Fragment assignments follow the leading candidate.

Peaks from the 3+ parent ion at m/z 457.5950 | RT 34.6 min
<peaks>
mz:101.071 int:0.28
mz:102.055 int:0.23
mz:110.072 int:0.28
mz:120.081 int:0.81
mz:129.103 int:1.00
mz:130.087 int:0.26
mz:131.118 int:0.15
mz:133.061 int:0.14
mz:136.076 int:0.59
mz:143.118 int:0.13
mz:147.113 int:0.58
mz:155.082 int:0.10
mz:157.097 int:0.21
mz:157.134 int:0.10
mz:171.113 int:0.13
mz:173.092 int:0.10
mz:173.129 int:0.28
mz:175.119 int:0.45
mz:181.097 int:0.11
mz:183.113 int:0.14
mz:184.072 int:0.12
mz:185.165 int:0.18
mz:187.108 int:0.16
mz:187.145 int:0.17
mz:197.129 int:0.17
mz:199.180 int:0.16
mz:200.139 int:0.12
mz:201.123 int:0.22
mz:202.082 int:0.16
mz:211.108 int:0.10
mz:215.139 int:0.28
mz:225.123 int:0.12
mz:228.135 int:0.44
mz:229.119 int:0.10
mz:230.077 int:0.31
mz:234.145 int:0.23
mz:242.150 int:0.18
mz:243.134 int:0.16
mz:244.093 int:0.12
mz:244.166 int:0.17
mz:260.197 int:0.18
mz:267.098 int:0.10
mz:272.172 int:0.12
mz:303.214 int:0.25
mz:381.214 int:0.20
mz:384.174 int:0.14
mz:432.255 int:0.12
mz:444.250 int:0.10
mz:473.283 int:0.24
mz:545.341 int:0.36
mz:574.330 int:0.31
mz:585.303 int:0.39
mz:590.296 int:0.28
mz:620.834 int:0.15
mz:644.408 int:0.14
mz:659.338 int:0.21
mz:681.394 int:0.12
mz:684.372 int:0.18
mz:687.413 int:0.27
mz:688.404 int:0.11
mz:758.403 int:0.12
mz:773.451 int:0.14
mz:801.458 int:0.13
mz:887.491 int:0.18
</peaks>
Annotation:
175.119	y(1)
303.214	y(2)
432.255	y(3)
545.341	y(4)
644.408	y(5)
773.451	y(6)
887.491	y(7)
444.250	y(7)^2
242.150	b(2)
620.834	y(10)-NH3^2
225.123	b(2)-NH3
101.071	Imm-Q
102.055	Imm-E
Best candidate: IQELNEVLEKR (prob. 0.99)
Modifications: none | Elemental formula: C59H103N17O20 | Monoisotopic mass: 1369.7565 Da | Precursor error: +4.8 ppm | Matched intensity: 19% | Bonds covered: 8 of 10 | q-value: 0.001 | Order not fixed by the main ion series: I1-Q2, E3-L4

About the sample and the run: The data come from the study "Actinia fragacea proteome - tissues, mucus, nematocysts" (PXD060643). Species sampled: Actinia fragacea. Conditions of this sample: extract: SDT buffer protein extract, trypsin digest. Proteins were proteolysed with trypsin. Spectra were recorded on Q Exactive HF using HCD fragmentation.